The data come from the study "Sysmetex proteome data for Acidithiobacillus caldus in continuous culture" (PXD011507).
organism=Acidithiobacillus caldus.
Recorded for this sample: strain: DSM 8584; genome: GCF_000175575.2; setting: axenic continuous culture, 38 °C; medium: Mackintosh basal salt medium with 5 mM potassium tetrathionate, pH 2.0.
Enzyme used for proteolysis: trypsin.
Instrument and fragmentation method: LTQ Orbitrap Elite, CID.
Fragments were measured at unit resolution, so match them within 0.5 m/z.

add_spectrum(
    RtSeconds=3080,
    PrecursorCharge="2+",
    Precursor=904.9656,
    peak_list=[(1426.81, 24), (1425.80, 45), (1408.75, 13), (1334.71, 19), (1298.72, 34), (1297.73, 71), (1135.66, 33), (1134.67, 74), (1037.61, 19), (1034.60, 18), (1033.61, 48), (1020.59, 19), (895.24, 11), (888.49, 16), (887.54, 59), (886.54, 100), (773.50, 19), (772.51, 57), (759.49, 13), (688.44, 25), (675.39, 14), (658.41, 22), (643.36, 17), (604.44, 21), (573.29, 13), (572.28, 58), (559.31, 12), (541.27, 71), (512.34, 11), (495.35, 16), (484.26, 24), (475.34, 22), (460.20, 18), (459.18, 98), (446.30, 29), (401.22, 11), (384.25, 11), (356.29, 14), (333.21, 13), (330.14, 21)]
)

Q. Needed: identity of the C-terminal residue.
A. Lysine, i.e. K.

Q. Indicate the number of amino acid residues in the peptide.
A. Residue count: 16.

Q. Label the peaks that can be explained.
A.
475.34,y4
604.44,y5
772.51,y7
886.54,y8
1033.61,y9
1134.67,y10
1297.73,y11
1425.80,y12
384.25,b4
512.34,b5
1037.61,b9
1334.71,b12
1408.75,y12-NH3
495.35,b5-NH3
759.49,b7-NH3
1020.59,b9-NH3
356.29,a4 or y3-H2O
658.41,b6-NH3 or y6-NH3
675.39,b6 or y6
773.50,y7 iso1
887.54,y8 iso1
1034.60,y9 iso1
1135.66,y10 iso1
1298.72,y11 iso1
1426.81,y12 iso1

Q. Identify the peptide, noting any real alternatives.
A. VGNIQYTFNPAETINK (confidence 0.99)